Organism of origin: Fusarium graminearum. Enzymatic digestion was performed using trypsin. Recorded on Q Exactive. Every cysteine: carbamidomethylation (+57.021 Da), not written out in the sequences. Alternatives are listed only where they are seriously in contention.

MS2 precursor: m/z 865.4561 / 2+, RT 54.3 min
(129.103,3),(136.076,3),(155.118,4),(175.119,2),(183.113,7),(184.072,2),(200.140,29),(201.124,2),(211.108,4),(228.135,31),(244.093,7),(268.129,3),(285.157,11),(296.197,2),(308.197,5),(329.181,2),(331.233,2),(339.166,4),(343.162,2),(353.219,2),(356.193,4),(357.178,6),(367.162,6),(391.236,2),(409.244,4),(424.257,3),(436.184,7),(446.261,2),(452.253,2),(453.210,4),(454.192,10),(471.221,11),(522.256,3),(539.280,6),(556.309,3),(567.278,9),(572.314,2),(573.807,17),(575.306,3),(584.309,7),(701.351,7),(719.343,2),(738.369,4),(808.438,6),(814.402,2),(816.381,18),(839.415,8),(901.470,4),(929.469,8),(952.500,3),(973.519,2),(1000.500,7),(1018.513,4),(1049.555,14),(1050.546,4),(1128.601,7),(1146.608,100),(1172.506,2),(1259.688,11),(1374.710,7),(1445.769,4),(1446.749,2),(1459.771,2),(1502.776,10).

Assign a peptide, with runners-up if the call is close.
NLGADLPPLTYEDLAK
How sure: 0.99

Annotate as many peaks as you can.
  1146.608 y10
  228.135 b2
  200.140 a2
  573.807 y10++
  1049.555 y9
  471.221 b5
  1259.688 y11
  285.157 b3
  1502.776 y14
  454.192 b5-NH3
  567.278 b6-NH3
  839.415 y7
  701.351 internal-PPLTYE
  1374.710 y12
  1128.601 y10-H2O
  244.093 internal-GAD
  584.309 b6
  808.438 y15++
  357.178 internal-LGAD
  308.197 internal-LPP
  738.369 y6
  211.108 b2-NH3
  339.166 b4-NH3
  409.244 internal-PPLT
  1445.769 y13
  356.193 b4
  453.210 b5-H2O
  556.309 a6
  136.076 imm(Y)
  952.500 y8
  268.129 b3-NH3
  575.306 y5
  129.103 y1-H2O
  446.261 y4
  201.124 y2-NH3
  331.233 y3